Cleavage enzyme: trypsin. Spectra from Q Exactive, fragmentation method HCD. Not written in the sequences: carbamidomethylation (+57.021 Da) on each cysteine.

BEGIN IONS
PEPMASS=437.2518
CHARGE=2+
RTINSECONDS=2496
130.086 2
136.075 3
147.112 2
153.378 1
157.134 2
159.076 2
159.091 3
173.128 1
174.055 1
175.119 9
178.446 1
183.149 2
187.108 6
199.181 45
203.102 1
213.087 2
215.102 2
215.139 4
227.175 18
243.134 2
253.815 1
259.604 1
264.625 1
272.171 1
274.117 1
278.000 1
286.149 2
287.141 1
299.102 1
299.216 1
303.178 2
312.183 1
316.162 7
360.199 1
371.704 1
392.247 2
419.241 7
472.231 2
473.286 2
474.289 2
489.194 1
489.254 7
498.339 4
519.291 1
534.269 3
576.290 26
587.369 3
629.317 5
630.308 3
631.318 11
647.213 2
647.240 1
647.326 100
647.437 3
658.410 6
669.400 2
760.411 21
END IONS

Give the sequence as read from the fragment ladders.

Precursor record: m/z 437.2518 | charge 2+ | neutral mass 872.489 Da.

The y ladder begins at 19.018 (water plus a proton) and is read from the C-terminus:
y1 175.119: +156.101 = R
y2 303.178: +128.059 = Q
y3 489.254: +186.076 = W
y4 576.290: +87.036 = S
y5 647.326: +71.036 = A
y6 760.411: +113.085 = L/I
Intact peptide (MH+) less the final y ion: 113.09 = L/I

Peptide matched to the spectrum: LLASWQR, computed mass 872.487 Da. Caveat: nothing in these steps tells L from I.

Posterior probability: 99%
Fragment annotation: {"y1 +R": 175.119, "y2 +Q": 303.178, "y3 +W": 489.254, "y4 +S": 576.290, "y5 +A": 647.326, "y6 +L": 760.411, "b2 +LL": 227.175, "y2-NH3": 286.149, "y3-NH3": 472.231, "y5-H2O": 629.317, "y6-H2O++": 371.704, "a2": 199.181, "int(AS)": 159.076, "int(SW)": 274.117, "imm. W": 159.091}